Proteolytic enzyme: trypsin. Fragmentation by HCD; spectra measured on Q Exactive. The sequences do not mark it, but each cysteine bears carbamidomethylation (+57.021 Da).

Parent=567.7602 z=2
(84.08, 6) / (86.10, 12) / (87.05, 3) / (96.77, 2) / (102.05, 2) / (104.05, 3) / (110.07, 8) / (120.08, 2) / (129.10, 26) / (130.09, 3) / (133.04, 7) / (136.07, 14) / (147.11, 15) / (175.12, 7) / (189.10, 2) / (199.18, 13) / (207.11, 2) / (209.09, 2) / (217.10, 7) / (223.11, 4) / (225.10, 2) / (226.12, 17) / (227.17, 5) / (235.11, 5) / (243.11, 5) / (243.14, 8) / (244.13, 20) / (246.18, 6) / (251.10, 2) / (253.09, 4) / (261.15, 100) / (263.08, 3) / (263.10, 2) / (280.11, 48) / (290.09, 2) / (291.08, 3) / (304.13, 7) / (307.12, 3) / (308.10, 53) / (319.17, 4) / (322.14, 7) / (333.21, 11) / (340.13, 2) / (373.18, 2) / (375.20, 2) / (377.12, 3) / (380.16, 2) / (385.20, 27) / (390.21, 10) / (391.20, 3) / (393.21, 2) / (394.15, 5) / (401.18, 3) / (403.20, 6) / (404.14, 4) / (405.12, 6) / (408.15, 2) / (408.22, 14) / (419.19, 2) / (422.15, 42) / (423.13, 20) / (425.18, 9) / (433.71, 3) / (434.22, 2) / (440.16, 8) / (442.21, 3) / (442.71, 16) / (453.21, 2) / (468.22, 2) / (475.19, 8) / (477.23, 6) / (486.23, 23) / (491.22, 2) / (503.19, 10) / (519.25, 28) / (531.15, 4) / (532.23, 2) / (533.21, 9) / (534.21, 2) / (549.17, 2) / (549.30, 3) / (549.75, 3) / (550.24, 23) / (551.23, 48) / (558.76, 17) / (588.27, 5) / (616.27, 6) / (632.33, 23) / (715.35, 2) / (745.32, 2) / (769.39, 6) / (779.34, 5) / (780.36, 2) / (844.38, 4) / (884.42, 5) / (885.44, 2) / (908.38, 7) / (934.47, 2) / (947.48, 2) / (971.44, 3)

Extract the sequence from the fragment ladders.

Converting the precursor at m/z 567.7602 (2+) to neutral mass gives 1133.506 Da.

Here is the y series, read from the C-terminus and starting from water plus a proton (19.018):
y1 175.12: +156.10 = R
y3 319.17: +144.05 = a gap that fits G + S (order open)
y4 390.21: +71.04 = A
y5 519.25: +129.04 = E
y6 632.33: +113.08 = L/I
y7 769.39: +137.06 = H
y8 884.42: +115.03 = D
y9 971.44: +87.02 = S
The gap from the last y ion to the whole peptide (MH+) is 163.07, which corresponds to Y

Start at 1.007 (a proton) and follow the b series from the N-terminus:
b2 251.10: +250.09 = a gap that fits S + Y (order open)
b4 503.19: +252.09 = a gap that fits D + H (order open)
b5 616.27: +113.08 = L/I

That gives YSDHLEA(144.05 Da)R; these steps do not settle the rest. Leu and Ile weigh the same, so both are written L.

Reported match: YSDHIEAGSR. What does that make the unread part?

144.05: GS, 144.053 by calculation
Peptide mass: 1133.510 Da (calculated).

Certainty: near certain
Fragment matches:
- 519.25: y5
- 385.20: y7^2
- 486.23: y9^2
- 632.33: y6
- 558.76: p-18^2
- 442.71: y8^2
- 136.07: imm(Y)
- 86.10: imm(L/I)
- 390.21: y4
- 503.19: b4
- 110.07: imm(H)
- 475.19: a4
- 175.12: y1
- 616.27: b5
- 769.39: y7
- 588.27: a5
- 884.42: y8
- 223.11: a2
- 319.17: y3
- 971.44: y9
- 433.71: y8-18^2
- 373.18: y4-17
- 251.10: b2
- 102.05: imm(E)
- 340.13: internal-SDH